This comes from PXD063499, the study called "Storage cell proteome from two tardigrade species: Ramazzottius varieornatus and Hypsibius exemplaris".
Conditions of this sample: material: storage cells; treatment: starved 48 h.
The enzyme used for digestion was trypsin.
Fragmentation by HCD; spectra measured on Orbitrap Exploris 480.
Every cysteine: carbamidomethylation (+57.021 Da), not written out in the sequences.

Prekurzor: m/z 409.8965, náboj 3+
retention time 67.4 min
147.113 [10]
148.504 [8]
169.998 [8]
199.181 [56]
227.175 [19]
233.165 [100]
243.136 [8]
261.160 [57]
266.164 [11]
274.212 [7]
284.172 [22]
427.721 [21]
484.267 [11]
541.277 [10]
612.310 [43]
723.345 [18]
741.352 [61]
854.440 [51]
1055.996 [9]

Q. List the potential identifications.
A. {"LFLLEAEQHK": "99%"}

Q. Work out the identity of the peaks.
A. 147.11 [y1], 284.17 [y2], 541.28 [y4], 612.31 [y5], 741.35 [y6], 854.44 [y7], 427.72 [y7^2], 484.27 [y8^2], 261.16 [b2], 266.16 [y2-H2O], 723.35 [y6-H2O], 233.17 [a2], 199.18 [int. LL-CO], 227.18 [int. LL], 243.14 [int. LE]